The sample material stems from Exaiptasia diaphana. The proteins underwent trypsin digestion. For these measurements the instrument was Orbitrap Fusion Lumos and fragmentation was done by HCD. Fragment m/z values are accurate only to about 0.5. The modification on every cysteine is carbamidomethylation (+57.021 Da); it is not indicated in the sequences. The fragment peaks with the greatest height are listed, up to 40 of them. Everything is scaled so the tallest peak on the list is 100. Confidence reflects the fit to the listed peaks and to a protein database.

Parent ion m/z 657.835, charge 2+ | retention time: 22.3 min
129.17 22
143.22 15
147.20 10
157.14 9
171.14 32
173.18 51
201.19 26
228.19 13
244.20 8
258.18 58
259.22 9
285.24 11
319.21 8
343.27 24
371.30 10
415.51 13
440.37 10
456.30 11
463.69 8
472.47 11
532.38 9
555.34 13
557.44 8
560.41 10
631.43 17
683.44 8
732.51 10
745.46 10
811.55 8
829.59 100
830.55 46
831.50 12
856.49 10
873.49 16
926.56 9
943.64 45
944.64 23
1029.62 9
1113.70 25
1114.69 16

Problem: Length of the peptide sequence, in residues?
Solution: Residues: 13.

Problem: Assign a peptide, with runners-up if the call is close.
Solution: VGEGVQNVNVGDK (near certain)

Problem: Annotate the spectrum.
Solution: 147.20 = y1; 319.21 = y3; 532.38 = y5; 631.43 = y6; 745.46 = y7; 873.49 = y8; 1029.62 = y10; 157.14 = b2; 343.27 = b4; 244.20 = y2-H2O; 856.49 = y8-NH3; 258.18 = a3; 129.17 = a2 or y1-H2O

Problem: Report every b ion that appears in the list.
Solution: b2 and b4.

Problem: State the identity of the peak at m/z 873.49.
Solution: The ion at m/z 873.49 is y8, corresponding to the last 8 residues (QNVNVGDK), charge 1+.

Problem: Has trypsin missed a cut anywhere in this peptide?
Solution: It has none.